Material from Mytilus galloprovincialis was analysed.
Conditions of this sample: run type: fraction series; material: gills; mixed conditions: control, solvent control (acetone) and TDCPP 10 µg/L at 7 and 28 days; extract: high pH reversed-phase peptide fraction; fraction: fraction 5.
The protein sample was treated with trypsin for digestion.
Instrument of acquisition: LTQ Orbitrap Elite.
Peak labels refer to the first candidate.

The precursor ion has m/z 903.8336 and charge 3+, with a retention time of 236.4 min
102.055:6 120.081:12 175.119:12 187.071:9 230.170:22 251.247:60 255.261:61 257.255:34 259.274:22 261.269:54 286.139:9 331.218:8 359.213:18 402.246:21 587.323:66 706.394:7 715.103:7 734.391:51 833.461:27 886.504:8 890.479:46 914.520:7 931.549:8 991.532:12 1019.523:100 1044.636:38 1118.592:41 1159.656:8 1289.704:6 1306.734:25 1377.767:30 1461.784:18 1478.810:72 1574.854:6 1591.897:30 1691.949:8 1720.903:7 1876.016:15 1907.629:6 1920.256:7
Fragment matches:
- 175.119: y1+
- 402.246: y3+
- 931.549: y6+
- 1044.636: y7+
- 1159.656: y8+
- 1306.734: y9+
- 1377.767: y10+
- 1478.810: y11+
- 1591.897: y12+
- 359.213: b1+
- 587.323: b3+
- 734.391: b4+
- 833.461: b5+
- 890.479: b6+
- 1019.523: b7+
- 1118.592: b8+
- 914.520: y6-NH3+
- 1289.704: y9-NH3+
- 1461.784: y11-NH3+
- 331.218: a1+
- 706.394: a4+
- 991.532: a7+
- 187.071: int GE
- 286.139: int VGE
- 102.055: imm. E
- 120.081: imm. F
- 230.170: whole tag
Call: [TMT6plex]-ELDFVGEVITAFDLGK[TMT6plex]DQVR
P(correct): 99%
Other possibilities: none
Modifications: a TMT 6/10/11-plex tag on the N-terminus and a TMT 6/10/11-plex tag on K16
Molecular formula: C117[13C]8H199N27[15N]2O37
Calculated mass: 2708.4791 Da
Matched intensity: 71%
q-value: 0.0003
Order not fixed by the main ion series: L2-D3, G15-D17, Q18-V19